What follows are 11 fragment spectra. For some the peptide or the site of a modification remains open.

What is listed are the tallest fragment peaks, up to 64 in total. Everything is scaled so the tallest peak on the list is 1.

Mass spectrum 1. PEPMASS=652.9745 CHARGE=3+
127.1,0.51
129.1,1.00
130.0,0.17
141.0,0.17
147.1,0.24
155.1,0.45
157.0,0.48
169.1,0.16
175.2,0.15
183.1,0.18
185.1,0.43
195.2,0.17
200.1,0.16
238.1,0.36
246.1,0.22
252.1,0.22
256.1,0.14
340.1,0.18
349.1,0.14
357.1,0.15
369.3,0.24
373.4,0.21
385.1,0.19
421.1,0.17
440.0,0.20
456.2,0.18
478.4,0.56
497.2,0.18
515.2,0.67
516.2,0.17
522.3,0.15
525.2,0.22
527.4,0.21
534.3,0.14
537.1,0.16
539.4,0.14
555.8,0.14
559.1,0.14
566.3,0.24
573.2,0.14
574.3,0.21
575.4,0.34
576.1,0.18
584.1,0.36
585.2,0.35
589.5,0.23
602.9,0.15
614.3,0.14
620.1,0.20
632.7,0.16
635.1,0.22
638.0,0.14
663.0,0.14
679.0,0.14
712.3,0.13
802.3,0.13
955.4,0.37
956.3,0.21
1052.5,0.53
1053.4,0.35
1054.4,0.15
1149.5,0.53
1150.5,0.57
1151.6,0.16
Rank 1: SPAEAKS(+79.97)PAEVKS(+79.97)PATVK
P(correct): 0.90
Modified residues: phosphorylation on S7 and phosphorylation on S13; Matched intensity: 25%; Backbone bonds with an ion: 10 of 17; Species: Rattus norvegicus
Fragment annotation: 147.1 -> y1, 246.1 -> y2, 515.2 -> y5, 555.8 -> y10++, 185.1 -> b2, 256.1 -> b3, 385.1 -> b4, 456.2 -> b5, 584.1 -> b6, 574.3 -> b11++, 497.2 -> y5-H2O, 712.3 -> y7-H3PO4, 589.5 -> b12-H3PO4++, 157.0 -> a2, 357.1 -> a4 or y7-H3PO4++, 516.2 -> y5 M+1

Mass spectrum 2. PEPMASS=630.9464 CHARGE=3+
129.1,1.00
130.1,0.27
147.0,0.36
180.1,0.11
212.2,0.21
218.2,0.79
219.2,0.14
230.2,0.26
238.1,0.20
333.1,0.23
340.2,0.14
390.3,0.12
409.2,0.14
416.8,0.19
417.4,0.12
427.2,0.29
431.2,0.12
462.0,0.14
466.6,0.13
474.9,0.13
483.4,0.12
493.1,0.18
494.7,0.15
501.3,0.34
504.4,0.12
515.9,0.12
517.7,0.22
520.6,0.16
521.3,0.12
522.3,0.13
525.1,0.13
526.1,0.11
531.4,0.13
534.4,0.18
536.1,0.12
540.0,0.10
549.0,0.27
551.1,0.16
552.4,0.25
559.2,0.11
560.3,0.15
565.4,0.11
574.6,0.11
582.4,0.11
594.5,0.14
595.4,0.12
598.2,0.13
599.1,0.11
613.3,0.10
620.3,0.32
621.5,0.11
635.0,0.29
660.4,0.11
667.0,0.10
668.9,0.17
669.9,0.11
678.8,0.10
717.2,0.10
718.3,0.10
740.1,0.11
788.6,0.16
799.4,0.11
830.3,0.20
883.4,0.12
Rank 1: AGTKS(+79.97)PAVS(+79.97)PSKASEDAK
P(correct): 0.95
Modified residues: phosphorylation on S5 and phosphorylation on S9; Matched intensity: 37%; Backbone bonds with an ion: 6 of 17; Species: Rattus norvegicus
Fragment annotation: 147.0 -> y1, 218.2 -> y2, 333.1 -> y3, 620.3 -> y6, 230.2 -> b3, 525.1 -> b5, 501.3 -> y10-H3PO4++, 212.2 -> b3-H2O, 340.2 -> b4-H2O, 427.2 -> b5-H3PO4, 431.2 -> b9-H3PO4++, 788.6 -> b16-H3PO4++, 129.1 -> b2 or y1-H2O

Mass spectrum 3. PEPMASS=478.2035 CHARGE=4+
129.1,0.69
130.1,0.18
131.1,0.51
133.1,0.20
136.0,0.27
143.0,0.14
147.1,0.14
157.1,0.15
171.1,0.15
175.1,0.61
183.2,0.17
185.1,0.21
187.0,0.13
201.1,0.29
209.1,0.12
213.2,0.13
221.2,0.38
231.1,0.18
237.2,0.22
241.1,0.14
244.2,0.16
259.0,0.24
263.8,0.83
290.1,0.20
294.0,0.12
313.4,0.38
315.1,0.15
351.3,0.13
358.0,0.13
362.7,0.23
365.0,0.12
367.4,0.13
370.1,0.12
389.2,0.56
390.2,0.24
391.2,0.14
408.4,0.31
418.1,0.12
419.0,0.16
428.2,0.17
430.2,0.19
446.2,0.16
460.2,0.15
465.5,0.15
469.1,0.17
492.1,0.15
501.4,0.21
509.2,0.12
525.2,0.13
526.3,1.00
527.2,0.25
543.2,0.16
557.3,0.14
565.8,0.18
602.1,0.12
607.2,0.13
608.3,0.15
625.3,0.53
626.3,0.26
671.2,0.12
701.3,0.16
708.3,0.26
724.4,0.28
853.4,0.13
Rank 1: S(+79.97)AKDSDDEEEVVHVDR
P(correct): 0.55
Close rivals: SAKDS(+79.97)DDEEEVVHVDR (prob. 0.40)
Species: Rattus norvegicus
Fragment annotation (first sequence): 175.1 -> y1, 290.1 -> y2, 389.2 -> y3, 526.3 -> y4, 263.8 -> y4++, 625.3 -> y5, 313.4 -> y5++, 724.4 -> y6, 853.4 -> y7, 671.2 -> y11++, 157.1 -> y1-H2O, 608.3 -> y5-NH3, 701.3 -> b7-H3PO4, 351.3 -> b7-H3PO4++, 527.2 -> y4 M+1, 626.3 -> y5 M+1

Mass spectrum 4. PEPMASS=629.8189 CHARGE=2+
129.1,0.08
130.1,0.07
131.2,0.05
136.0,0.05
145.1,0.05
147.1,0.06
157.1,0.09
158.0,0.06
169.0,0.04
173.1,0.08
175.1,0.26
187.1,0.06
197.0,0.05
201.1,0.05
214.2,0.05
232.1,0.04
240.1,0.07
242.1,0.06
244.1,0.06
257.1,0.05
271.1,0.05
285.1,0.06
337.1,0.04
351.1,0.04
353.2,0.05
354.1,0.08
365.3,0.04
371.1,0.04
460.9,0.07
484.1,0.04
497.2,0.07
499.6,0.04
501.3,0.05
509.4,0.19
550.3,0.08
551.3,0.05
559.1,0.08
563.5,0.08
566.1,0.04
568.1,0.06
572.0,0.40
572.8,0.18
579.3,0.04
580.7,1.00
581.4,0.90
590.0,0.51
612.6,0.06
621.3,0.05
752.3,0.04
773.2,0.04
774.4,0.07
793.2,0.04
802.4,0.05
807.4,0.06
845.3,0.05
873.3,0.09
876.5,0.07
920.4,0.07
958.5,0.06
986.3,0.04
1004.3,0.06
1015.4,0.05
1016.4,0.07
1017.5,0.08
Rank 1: RQS(+79.97)FTSLALR
P(correct): 0.80
Close rivals: RQSFT(+79.97)SLALR (prob. 0.15)
Species: Rattus norvegicus
Fragment annotation (first sequence): 175.1 -> y1, 807.4 -> y7, 285.1 -> b2, 157.1 -> y1-H2O, 876.5 -> y8-H3PO4, 354.1 -> b3-H3PO4, 501.3 -> b4-H3PO4, 802.4 -> b7-H3PO4, 873.3 -> b8-H3PO4, 129.1 -> a1, 257.1 -> a2, 580.7 -> p-H3PO4++

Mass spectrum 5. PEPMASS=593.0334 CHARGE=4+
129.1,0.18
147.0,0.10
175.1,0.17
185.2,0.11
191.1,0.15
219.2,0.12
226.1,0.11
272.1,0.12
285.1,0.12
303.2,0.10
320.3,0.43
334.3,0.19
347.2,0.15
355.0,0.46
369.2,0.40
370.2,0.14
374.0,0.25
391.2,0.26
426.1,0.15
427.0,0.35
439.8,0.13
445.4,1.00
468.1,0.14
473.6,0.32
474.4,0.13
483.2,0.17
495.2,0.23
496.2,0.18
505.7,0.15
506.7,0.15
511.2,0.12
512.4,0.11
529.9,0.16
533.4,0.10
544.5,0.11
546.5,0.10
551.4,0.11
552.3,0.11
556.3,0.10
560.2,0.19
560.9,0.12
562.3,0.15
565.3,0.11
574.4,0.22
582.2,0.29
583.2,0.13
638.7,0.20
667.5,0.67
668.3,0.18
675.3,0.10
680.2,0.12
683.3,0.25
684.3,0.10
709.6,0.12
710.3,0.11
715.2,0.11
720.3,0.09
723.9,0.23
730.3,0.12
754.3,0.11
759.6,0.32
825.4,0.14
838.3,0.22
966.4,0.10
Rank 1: YRPLHNAASHEGLAATSGS(+79.97)PPR
P(correct): 0.90
Modified residues: phosphorylation on S19; Matched intensity: 51%; Backbone bonds with an ion: 10 of 21; Species: Rattus norvegicus
Fragment annotation: 175.1 -> y1, 272.1 -> y2, 369.2 -> y3, 680.2 -> y6, 320.3 -> b2, 334.3 -> b5++, 505.7 -> b9++, 574.4 -> b10++, 638.7 -> b11++, 445.4 -> b12+++, 495.2 -> y5-H3PO4, 582.2 -> y6-H3PO4, 683.3 -> y7-H3PO4, 754.3 -> y8-H3PO4, 825.4 -> y9-H3PO4, 391.2 -> b6++ or y7++, 427.0 -> b7++ or y8++, 667.5 -> b12++ or b5, 723.9 -> y14++ or b13++, 759.6 -> b14++ or y15++, 370.2 -> y3 M+1, 583.2 -> y6-H3PO4 M+1, 684.3 -> y7-H3PO4 M+1

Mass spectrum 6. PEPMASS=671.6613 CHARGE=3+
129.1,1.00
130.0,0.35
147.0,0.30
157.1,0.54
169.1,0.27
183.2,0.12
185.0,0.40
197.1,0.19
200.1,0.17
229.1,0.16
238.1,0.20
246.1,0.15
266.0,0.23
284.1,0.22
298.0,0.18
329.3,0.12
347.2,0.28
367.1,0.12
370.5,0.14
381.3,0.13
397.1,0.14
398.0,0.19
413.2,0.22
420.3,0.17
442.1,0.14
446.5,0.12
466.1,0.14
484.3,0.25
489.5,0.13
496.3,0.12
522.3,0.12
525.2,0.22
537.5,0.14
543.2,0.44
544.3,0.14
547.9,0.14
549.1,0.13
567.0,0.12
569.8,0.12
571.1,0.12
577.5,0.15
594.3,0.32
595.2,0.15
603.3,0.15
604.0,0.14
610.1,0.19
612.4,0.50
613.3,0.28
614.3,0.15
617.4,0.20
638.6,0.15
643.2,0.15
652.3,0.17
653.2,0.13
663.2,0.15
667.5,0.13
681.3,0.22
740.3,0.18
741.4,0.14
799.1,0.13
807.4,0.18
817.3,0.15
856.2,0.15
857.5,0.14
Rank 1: SPVEAKS(+79.97)PAEVKS(+79.97)PVTVK
P(correct): 0.95
Modified residues: phosphorylation on S7 and phosphorylation on S13; Matched intensity: 42%; Backbone bonds with an ion: 8 of 17; Species: Rattus norvegicus
Fragment annotation: 147.0 -> y1, 246.1 -> y2, 347.2 -> y3, 543.2 -> y5, 185.0 -> b2, 284.1 -> b3, 413.2 -> b4, 484.3 -> b5, 129.1 -> y1-H2O, 594.3 -> b6-H2O, 681.3 -> b7-H3PO4, 603.3 -> b12-H3PO4++, 157.1 -> a2, 612.4 -> b6 or y6-H3PO4, 652.3 -> b12++ or y12-H3PO4++, 544.3 -> y5 M+1, 595.2 -> b6-H2O M+1

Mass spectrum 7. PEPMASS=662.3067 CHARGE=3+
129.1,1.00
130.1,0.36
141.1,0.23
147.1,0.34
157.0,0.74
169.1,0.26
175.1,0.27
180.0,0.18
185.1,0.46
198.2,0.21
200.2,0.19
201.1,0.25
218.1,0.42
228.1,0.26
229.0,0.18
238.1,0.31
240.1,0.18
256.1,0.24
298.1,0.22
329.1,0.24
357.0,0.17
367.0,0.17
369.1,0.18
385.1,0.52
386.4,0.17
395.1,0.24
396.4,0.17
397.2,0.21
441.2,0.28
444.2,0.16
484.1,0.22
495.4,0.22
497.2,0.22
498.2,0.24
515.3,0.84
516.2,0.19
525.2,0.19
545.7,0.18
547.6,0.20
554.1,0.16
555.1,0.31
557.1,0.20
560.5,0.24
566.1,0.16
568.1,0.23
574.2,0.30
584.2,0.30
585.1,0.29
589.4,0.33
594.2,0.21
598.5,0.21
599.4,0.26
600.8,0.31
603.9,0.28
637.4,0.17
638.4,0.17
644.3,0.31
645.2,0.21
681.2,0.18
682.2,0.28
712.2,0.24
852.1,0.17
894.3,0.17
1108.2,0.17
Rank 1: SPAEVKS(+79.97)PVEAKS(+79.97)PAEAK
P(correct): 0.99
Modified residues: phosphorylation on S7 and phosphorylation on S13; Matched intensity: 44%; Backbone bonds with an ion: 11 of 17; Species: Rattus norvegicus
Fragment annotation: 147.1 -> y1, 218.1 -> y2, 515.3 -> y5, 682.2 -> y6, 441.2 -> y8++, 555.1 -> y10++, 603.9 -> y11++, 185.1 -> b2, 256.1 -> b3, 385.1 -> b4, 484.1 -> b5, 129.1 -> y1-H2O, 201.1 -> y2-NH3, 498.2 -> y5-NH3, 852.1 -> y16-H3PO4++, 238.1 -> b3-H2O, 681.2 -> b7-H3PO4, 157.0 -> a2, 228.1 -> a3, 516.2 -> y5 M+1

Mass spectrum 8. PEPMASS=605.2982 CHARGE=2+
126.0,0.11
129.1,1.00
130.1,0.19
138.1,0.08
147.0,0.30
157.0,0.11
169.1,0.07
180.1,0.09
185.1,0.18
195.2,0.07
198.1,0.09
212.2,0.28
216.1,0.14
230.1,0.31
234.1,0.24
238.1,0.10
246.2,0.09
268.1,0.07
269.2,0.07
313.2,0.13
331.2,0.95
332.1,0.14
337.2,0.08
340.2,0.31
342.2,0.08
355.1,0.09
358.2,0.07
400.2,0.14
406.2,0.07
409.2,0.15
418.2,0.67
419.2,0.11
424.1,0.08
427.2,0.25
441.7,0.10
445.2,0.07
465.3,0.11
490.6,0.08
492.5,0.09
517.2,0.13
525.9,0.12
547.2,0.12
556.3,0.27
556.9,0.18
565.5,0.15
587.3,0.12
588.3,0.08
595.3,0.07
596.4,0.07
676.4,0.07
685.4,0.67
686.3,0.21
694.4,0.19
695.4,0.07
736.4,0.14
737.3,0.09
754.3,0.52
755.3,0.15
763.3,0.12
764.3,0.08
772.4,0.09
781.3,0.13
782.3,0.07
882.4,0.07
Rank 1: AGTKS(+79.97)PAVSPSK
P(correct): 0.99
Modified residues: phosphorylation on S5; Matched intensity: 64%; Backbone bonds with an ion: 10 of 11; Species: Rattus norvegicus
Fragment annotation: 147.0 -> y1, 234.1 -> y2, 331.2 -> y3, 418.2 -> y4, 517.2 -> y5, 588.3 -> y6, 685.4 -> y7, 129.1 -> b2, 230.1 -> b3, 358.2 -> b4, 216.1 -> y2-H2O, 400.2 -> y4-H2O, 754.3 -> y8-H3PO4, 882.4 -> y9-H3PO4, 441.7 -> y9-H3PO4++, 340.2 -> b4-H2O, 427.2 -> b5-H3PO4, 595.3 -> b7-H3PO4, 676.4 -> b7-NH3, 694.4 -> b8-H3PO4, 781.3 -> b9-H3PO4, 556.3 -> p-H3PO4++, 419.2 -> y4 M+1, 686.3 -> y7 M+1, 695.4 -> b8-H3PO4 M+1, 755.3 -> y8-H3PO4 M+1, 782.3 -> b9-H3PO4 M+1

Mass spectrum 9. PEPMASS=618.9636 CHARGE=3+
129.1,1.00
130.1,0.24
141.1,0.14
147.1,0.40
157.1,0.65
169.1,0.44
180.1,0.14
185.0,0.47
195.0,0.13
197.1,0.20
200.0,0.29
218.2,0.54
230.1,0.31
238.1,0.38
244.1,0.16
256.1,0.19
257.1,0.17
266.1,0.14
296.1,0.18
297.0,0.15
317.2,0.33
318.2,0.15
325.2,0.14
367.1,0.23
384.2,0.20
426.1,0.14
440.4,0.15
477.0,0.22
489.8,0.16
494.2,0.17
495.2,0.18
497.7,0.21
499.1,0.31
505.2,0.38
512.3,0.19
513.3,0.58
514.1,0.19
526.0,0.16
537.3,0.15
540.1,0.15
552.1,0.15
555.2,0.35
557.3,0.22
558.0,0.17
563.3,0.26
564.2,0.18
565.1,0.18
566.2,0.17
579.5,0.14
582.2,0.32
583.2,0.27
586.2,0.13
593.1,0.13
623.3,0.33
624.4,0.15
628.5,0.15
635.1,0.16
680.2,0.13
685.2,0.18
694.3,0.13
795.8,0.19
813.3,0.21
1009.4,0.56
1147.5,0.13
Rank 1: SPAGAKS(+79.97)PAEAKS(+79.97)PVVAK
P(correct): 0.99
Modified residues: phosphorylation on S7 and phosphorylation on S13; Matched intensity: 38%; Backbone bonds with an ion: 9 of 17; Species: Rattus norvegicus
Fragment annotation: 147.1 -> y1, 218.2 -> y2, 317.2 -> y3, 513.3 -> y5, 505.2 -> y9++, 185.0 -> b2, 256.1 -> b3, 384.2 -> b5, 512.3 -> b6, 129.1 -> y1-H2O, 238.1 -> b3-H2O, 494.2 -> b6-H2O, 495.2 -> b6-NH3, 157.1 -> a2, 540.1 -> y10++ or y11-H3PO4++, 514.1 -> y5 M+1

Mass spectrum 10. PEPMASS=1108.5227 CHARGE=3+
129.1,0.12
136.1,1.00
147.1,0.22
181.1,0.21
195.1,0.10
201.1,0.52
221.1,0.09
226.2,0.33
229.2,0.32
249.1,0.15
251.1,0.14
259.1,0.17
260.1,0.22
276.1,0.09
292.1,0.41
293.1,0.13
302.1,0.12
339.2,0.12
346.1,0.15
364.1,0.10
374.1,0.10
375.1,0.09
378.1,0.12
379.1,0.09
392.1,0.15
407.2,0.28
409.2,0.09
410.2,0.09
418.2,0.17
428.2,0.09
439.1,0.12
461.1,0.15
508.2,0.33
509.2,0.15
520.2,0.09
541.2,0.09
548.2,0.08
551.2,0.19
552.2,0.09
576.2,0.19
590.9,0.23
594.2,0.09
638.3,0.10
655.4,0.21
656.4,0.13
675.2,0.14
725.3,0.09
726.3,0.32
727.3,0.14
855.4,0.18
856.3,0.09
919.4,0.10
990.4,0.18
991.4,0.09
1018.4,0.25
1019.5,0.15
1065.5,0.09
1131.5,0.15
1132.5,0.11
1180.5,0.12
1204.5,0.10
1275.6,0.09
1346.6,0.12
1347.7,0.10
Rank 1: HLSNVSSTGS(+79.97)IDMVDSPQLATLADEVSASLAK
P(correct): 0.35
Close rivals: HLSNVSST(+79.97)GSIDMVDSPQLATLADEVSASLAK (prob. 0.35); HLSNVSSTGSIDMVDS(+79.97)PQLATLADEVSASLAK (prob. 0.10); HLSNVSS(+79.97)TGSIDMVDSPQLATLADEVSASLAK (prob. 0.10)
Species: Rattus norvegicus
Fragment annotation (first sequence): 147.1 -> y1, 418.2 -> y4, 576.2 -> y6, 675.2 -> y7, 919.4 -> y9, 990.4 -> y10, 1204.5 -> y12, 1275.6 -> y13, 251.1 -> b2, 551.2 -> b5, 276.1 -> b5++, 725.3 -> b7, 201.1 -> y2-NH3, 1065.5 -> b11-H3PO4, 1180.5 -> b12-H3PO4, 590.9 -> b12-H3PO4++, 638.3 -> b6 or y13++, 855.4 -> b17-H3PO4++ or a9, 991.4 -> y10 M+1

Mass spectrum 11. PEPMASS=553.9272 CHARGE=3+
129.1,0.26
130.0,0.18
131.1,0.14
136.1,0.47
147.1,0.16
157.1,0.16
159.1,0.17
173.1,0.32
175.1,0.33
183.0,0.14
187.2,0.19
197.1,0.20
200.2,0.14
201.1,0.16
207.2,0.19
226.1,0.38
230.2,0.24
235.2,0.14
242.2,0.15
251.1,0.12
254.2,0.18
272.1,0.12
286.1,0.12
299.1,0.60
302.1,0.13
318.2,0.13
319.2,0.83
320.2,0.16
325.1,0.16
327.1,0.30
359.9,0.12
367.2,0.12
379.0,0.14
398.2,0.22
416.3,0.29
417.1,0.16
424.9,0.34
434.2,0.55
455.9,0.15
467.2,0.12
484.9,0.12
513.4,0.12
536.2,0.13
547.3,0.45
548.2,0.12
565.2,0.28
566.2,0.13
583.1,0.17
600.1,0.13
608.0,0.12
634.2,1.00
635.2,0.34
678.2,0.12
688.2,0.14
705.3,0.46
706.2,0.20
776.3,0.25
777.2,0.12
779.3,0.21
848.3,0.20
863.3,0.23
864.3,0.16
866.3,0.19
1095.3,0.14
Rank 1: S(+79.97)RTASLTSAASIDGSR
P(correct): 0.50
Close rivals: SRT(+79.97)ASLTSAASIDGSR (prob. 0.25); SRTAS(+79.97)LTSAASIDGSR (prob. 0.20)
Species: Rattus norvegicus
Fragment annotation (first sequence): 175.1 -> y1, 319.2 -> y3, 434.2 -> y4, 547.3 -> y5, 634.2 -> y6, 705.3 -> y7, 776.3 -> y8, 863.3 -> y9, 157.1 -> y1-H2O, 302.1 -> y3-NH3, 226.1 -> b2-H3PO4, 327.1 -> b3-H3PO4, 398.2 -> b4-H3PO4, 565.2 -> b5-H2O, 779.3 -> b7-H2O, 866.3 -> b8-H2O, 583.1 -> b5 or y12++, 548.2 -> y5 M+1, 566.2 -> b5-H2O M+1, 635.2 -> y6 M+1, 706.2 -> y7 M+1, 777.2 -> y8 M+1, 864.3 -> y9 M+1

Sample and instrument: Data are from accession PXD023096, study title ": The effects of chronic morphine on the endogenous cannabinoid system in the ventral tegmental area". Organism of origin: Rattus norvegicus. Measurements were performed with Orbitrap Fusion Lumos as the instrument. Expect fragment mass errors of up to 0.5 m/z.